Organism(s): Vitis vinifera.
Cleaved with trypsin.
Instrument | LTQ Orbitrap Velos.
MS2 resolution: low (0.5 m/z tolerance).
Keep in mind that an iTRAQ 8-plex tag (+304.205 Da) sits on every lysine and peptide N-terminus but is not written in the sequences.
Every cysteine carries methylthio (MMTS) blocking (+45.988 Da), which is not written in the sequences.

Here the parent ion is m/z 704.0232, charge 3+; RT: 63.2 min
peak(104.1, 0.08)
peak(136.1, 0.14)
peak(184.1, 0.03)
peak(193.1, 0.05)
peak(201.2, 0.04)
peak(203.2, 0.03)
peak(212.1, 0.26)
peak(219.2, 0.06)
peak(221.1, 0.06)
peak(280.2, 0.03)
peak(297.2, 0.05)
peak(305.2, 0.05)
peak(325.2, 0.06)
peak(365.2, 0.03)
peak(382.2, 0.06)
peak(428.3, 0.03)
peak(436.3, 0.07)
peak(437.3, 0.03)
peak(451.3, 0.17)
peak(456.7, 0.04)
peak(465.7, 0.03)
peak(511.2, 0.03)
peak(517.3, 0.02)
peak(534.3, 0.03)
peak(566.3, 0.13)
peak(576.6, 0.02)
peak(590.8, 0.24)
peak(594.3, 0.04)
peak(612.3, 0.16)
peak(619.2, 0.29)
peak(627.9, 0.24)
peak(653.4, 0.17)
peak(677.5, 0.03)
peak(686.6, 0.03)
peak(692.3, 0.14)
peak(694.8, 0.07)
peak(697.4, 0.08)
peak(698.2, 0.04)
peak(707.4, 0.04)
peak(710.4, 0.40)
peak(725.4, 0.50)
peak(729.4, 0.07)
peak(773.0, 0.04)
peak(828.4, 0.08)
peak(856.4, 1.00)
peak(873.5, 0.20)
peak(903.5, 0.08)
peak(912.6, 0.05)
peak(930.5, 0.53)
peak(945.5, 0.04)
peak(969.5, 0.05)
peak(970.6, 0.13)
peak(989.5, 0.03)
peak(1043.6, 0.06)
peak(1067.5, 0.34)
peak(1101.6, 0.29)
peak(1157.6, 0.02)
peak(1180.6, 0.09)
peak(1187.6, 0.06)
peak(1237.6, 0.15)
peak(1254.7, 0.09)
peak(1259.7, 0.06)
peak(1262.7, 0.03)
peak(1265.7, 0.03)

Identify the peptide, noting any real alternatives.
1. GCTLMPNIGYGSDK: secure, 99%

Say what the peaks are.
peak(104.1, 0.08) [immonium M]
peak(136.1, 0.14) [immonium Y]
peak(184.1, 0.03) [unassigned]
peak(193.1, 0.05) [unassigned]
peak(201.2, 0.04) [unassigned]
peak(203.2, 0.03) [unassigned]
peak(212.1, 0.26) [unassigned]
peak(219.2, 0.06) [unassigned]
peak(221.1, 0.06) [unassigned]
peak(280.2, 0.03) [unassigned]
peak(297.2, 0.05) [unassigned]
peak(305.2, 0.05) [unassigned]
peak(325.2, 0.06) [unassigned]
peak(365.2, 0.03) [unassigned]
peak(382.2, 0.06) [unassigned]
peak(428.3, 0.03) [unassigned]
peak(436.3, 0.07) [unassigned]
peak(437.3, 0.03) [unassigned]
peak(451.3, 0.17) [y1]
peak(456.7, 0.04) [unassigned]
peak(465.7, 0.03) [y6²⁺]
peak(511.2, 0.03) [b2]
peak(517.3, 0.02) [unassigned]
peak(534.3, 0.03) [b7²⁺]
peak(566.3, 0.13) [y2]
peak(576.6, 0.02) [unassigned]
peak(590.8, 0.24) [b8²⁺]
peak(594.3, 0.04) [b3-H2O]
peak(612.3, 0.16) [b3]
peak(619.2, 0.29) [unassigned]
peak(627.9, 0.24) [y9²⁺]
peak(653.4, 0.17) [y3]
peak(677.5, 0.03) [unassigned]
peak(686.6, 0.03) [unassigned]
peak(692.3, 0.14) [unassigned]
peak(694.8, 0.07) [unassigned]
peak(697.4, 0.08) [a4]
peak(698.2, 0.04) [unassigned]
peak(707.4, 0.04) [b4-H2O]
peak(710.4, 0.40) [y4]
peak(725.4, 0.50) [b4]
peak(729.4, 0.07) [b11²⁺]
peak(773.0, 0.04) [b12²⁺]
peak(828.4, 0.08) [a5]
peak(856.4, 1.00) [b5]
peak(873.5, 0.20) [y5]
peak(903.5, 0.08) [unassigned]
peak(912.6, 0.05) [y6-H2O]
peak(930.5, 0.53) [y6]
peak(945.5, 0.04) [unassigned]
peak(969.5, 0.05) [unassigned]
peak(970.6, 0.13) [unassigned]
peak(989.5, 0.03) [unassigned]
peak(1043.6, 0.06) [y7]
peak(1067.5, 0.34) [b7]
peak(1101.6, 0.29) [unassigned]
peak(1157.6, 0.02) [y8]
peak(1180.6, 0.09) [b8]
peak(1187.6, 0.06) [unassigned]
peak(1237.6, 0.15) [b9]
peak(1254.7, 0.09) [y9]
peak(1259.7, 0.06) [unassigned]
peak(1262.7, 0.03) [unassigned]
peak(1265.7, 0.03) [unassigned]

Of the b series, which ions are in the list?
b2, b3, b4, b5, b7, b8, b9, b11 and b12.